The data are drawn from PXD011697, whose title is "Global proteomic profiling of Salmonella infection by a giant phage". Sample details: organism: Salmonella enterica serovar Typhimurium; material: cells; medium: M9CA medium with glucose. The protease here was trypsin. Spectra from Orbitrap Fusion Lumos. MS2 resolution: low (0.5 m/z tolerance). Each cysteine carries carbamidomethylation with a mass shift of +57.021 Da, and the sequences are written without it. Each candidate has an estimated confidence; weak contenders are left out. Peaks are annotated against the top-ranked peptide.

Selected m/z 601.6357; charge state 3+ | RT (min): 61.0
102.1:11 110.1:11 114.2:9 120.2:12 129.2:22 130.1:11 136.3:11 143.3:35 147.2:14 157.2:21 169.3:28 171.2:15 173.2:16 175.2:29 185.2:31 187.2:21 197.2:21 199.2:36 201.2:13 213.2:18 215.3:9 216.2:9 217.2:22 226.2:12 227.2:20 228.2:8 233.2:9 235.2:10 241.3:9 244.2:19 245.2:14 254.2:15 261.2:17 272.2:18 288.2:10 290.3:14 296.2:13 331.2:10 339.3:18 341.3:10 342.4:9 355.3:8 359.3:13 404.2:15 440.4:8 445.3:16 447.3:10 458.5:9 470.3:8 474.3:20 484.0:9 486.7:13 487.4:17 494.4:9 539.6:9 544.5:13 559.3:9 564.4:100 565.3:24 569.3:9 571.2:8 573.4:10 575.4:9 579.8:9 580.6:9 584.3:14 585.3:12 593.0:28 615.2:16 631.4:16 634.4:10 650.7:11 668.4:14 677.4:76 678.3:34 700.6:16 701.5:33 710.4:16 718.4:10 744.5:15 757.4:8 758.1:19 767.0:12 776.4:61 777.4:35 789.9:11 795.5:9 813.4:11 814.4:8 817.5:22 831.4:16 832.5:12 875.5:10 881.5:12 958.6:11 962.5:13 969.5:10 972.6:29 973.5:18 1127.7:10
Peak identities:
ion	m/z
y1	175.2
y2	290.3
y3	404.2
y4	564.4
y5	677.4
y6	776.4
y7	875.5
y8	972.6
b2	185.2
b3	272.2
b6	573.4
b13++	700.6
b3-H2O	254.2
a3	244.2
a2 or y1-H2O	157.2
b14++ or y13-H2O++	757.4
y4 13C	565.3
y5 13C	678.3
y6 13C	777.4
y8 13C	973.5
Match: LASLSTEEPVVICNDR, confident
PTMs: only the fixed ones; Precursor error: -1.5 ppm; Measured neutral mass: 1801.885 Da